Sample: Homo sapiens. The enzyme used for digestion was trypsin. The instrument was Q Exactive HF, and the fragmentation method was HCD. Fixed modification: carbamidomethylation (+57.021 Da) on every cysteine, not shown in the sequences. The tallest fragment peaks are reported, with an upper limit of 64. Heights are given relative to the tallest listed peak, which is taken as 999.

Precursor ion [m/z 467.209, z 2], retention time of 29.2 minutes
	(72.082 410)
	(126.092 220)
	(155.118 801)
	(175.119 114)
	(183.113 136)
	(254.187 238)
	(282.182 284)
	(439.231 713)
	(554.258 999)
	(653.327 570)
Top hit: S(+79.97)LVDTYR (99%)
Chemical formula: C37H61N10O16P | Explained intensity: 72% | Source protein: Nuclear factor NF-kappa-B p100 subunit (NFKB2, Q00653) | Taxon: Homo sapiens | Order not shown by the fragments: S1-L2, T5-Y6
Assigned peaks: 72.082 Imm-V; 175.119 y1; 183.113 b2-H3PO4; 282.182 b3-H3PO4; 439.231 y3; 554.258 y4; 653.327 y5